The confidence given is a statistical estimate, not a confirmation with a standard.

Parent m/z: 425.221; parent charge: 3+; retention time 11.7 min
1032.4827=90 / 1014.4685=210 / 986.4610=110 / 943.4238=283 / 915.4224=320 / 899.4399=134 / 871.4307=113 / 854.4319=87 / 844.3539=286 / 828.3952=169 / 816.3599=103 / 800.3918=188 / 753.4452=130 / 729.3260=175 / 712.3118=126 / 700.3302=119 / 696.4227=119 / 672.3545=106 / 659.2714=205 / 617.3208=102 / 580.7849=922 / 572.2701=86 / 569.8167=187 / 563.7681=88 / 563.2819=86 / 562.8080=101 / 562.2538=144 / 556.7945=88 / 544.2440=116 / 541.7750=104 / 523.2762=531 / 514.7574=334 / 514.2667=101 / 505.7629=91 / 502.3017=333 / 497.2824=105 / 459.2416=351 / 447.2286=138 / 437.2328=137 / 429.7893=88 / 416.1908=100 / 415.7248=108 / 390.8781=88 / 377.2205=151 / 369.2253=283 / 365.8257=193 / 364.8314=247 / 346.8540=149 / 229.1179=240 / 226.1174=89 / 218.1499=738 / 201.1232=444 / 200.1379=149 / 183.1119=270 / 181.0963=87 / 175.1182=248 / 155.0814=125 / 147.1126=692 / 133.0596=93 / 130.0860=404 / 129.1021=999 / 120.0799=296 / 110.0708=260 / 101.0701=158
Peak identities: y1+ +K = 147.11, y2+ +A = 218.15, y6+ = 502.30, y7+ +D = 617.32, y9++ +GR = 415.72, y10++ +S = 459.24, y11++ +Q = 523.28, y12++ +D = 580.78, b2+ +LD = 229.12, y1-H2O+ = 129.10, y1-NH3+ = 130.09, y2-H2O+ = 200.14, y11-H2O++ = 514.27, y11-NH3++ = 514.76, y12-NH3++ = 572.27, a2+ = 201.12, int(SGRD) = 416.19, Imm-Q = 101.07
Proposed peptides: {"LDQSGRDGGAVAK": 0.99}
Modified residues: none; Chemical formula: C51H88N18O20; Monoisotopic mass: 1272.6422 Da; Matched intensity: 49%; Measured neutral mass: 1272.641 Da; Residues the ladder does not order: G5-R6, G8-V11

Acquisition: Fragment ions were generated by HCD. Origin: chemical peptide synthesis.